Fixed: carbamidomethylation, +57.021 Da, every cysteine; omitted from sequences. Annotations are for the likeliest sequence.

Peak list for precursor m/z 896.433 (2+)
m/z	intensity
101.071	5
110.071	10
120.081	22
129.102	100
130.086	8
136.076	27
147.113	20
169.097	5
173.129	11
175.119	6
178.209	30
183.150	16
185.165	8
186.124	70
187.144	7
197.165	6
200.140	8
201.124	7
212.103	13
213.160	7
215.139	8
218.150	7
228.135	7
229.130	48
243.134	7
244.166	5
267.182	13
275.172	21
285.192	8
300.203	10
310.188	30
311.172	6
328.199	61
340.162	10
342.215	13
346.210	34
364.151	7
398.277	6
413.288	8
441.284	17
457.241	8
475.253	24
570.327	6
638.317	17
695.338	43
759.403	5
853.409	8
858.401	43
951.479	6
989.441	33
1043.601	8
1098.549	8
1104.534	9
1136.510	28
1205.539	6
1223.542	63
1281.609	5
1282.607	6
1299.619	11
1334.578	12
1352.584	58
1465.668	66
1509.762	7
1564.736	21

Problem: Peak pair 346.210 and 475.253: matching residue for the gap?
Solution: The gap equals 129.043 and corresponds to glutamate (E), which has a residue mass of 129.043.

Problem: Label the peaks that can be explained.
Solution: Imm-F (120.081); y1-H2O (129.102); y1-NH3 (130.086); Imm-Y (136.076); y1 (147.113); VL-CO internal (185.165); a2 (200.140); y2-NH3 (201.124); VL internal (213.160); LE-CO internal (215.139); y2 (218.150); b2 (228.135); LE internal (243.134); y3 (275.172); y4-H2O (328.199); y4 (346.210); ESF internal (364.151); y5-H2O (457.241); y5 (475.253); y6 (638.317); y7 (695.338); y8 (858.401); y9 (989.441); y10 (1136.510); y11-H2O (1205.539); y11 (1223.542); b11-H2O (1299.619); y12-H2O (1334.578); y12 (1352.584); y13 (1465.668); y14 (1564.736)

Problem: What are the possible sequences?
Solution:
#1 (+42.01)-GKVLESFMYGYEAGAK (99%)

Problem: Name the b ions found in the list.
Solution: b2.